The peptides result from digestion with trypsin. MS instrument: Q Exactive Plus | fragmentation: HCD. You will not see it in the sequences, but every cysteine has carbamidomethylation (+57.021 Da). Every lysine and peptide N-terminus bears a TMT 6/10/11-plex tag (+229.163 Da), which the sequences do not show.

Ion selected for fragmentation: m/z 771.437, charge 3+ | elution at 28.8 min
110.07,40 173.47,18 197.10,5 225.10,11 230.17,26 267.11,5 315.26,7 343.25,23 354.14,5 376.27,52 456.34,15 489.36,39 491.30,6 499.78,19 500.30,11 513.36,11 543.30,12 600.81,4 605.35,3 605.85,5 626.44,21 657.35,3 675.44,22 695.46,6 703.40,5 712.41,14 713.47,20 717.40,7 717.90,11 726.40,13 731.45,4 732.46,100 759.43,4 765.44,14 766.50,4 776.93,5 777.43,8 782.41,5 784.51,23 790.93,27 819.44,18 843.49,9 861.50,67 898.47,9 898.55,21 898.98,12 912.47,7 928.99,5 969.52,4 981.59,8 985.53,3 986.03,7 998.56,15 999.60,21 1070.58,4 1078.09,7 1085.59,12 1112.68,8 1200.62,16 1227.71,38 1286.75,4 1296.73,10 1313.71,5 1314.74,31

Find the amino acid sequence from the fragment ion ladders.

The precursor m/z of 771.437 at charge 3+ translates to a neutral mass of 2311.289 Da.

y-ion ladder, read starting at the C-terminus, from H2O plus a proton (19.018):
y1 376.27: +357.25 = K(+229.16)
y2 489.36: +113.09 = L/I
y3 675.44: +186.08 = W
y4 732.46: +57.02 = G
y5 861.50: +129.04 = E
y6 998.56: +137.06 = H
y7 1085.59: +87.03 = S
y8 1200.62: +115.03 = D
y9 1313.71: +113.09 = L/I
Going from the last y ion to the whole peptide (MH+): 998.59 = residues not identified by this step

b ions: N-terminus first, starting mass one proton (1.007):
b1 343.25: +342.24 = L/I with the terminal +229.16
b2 456.34: +113.09 = L/I
b3 513.36: +57.02 = G
b4 626.44: +113.08 = L/I
b5 713.47: +87.03 = S
b6 784.51: +71.04 = A
b7 898.55: +114.04 = N
b8 999.60: +101.05 = T
b9 1112.68: +113.08 = L/I
b10 1227.71: +115.03 = D
b11 1314.74: +87.03 = S

The peptide assignment is LIGLSANTLDSHEGWIK, for which the calculated mass is 2311.294 Da. The masses do not tell L from I, so that choice is not read from the ladders.

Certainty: 0.99
Fragment assignments: 110.07 imm(H), 197.10 SH-28 internal, 225.10 SH internal, 230.17 tag ion, 267.11 HE internal, 315.26 a1, 343.25 b1, 354.14 SHE internal, 376.27 y1, 456.34 b2, 489.36 y2, 499.78 y6(2+), 513.36 b3, 543.30 y7(2+), 600.81 y8(2+), 626.44 b4, 657.35 y9(2+), 675.44 y3, 695.46 b5-18, 713.47 b5, 717.40 b12-18(2+), 717.90 b12-18(2+) M+1, 726.40 b12(2+), 732.46 y4, 765.44 precursor-18(3+), 766.50 b6-18, 782.41 b13-17(2+), 784.51 b6, 790.93 b13(2+), 819.44 b14(2+), 843.49 y5-18, 861.50 y5, 898.55 b7, 912.47 b15(2+), 928.99 y15(2+), 981.59 b8-18, 985.53 y16(2+), 986.03 y16(2+) M+1, 998.56 y6, 999.60 b8, 1085.59 y7, 1112.68 b9, 1200.62 y8, 1227.71 b10, 1286.75 a11, 1296.73 b11-18, 1313.71 y9, 1314.74 b11